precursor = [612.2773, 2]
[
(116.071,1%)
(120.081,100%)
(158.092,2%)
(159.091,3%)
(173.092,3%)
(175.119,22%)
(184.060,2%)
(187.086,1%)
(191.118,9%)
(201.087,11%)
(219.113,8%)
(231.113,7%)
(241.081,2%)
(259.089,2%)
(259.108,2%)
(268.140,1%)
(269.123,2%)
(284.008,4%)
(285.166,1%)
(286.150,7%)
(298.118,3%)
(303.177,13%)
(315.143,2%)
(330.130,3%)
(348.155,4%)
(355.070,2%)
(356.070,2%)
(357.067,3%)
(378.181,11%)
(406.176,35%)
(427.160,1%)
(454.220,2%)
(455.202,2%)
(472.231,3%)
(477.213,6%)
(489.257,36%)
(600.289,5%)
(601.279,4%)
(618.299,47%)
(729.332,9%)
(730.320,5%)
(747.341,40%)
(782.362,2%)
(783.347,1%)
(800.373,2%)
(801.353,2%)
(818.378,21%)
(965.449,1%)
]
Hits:
  [Gln->pyro-Glu]-QFFAEEWQR (prob. 0.99)
Chemical formula: C58H74N14O16
Monoisotopic mass: 1222.5407 Da
Matched intensity: 91%
Bond coverage: 7 of 8
Protein match: Trafficking kinesin-binding protein 2 (TRAK2, O60296)
Position in protein: 501-509
Species: Homo sapiens
Neutral mass: 1222.540 Da
Order not fixed by the main ion series: Q1-F2
Peak identities: immonium F = 120.081, y_1-NH3 = 158.092, immonium W = 159.091, AE-CO internal = 173.092, y_1 = 175.119, FA-CO internal = 191.118, AE internal = 201.087, FA internal = 219.113, a_2 = 231.113, b_2 = 259.108, y_2-H2O = 285.166, y_2-NH3 = 286.150, y_2 = 303.177, WQ internal = 315.143, AEE internal = 330.130, FAE internal = 348.155, a_3 = 378.181, b_3 = 406.176, y_3-NH3 = 472.231, b_4 = 477.213, y_3 = 489.257, y_4-H2O = 600.289, y_4 = 618.299, y_5-H2O = 729.332, y_5-NH3 = 730.320, y_5 = 747.341, y_6-H2O = 800.373, y_6-NH3 = 801.353, y_6 = 818.378, y_7 = 965.449

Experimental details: Source organism: Homo sapiens. The proteins were cleaved with trypsin. For these spectra the fragmentation method was HCD.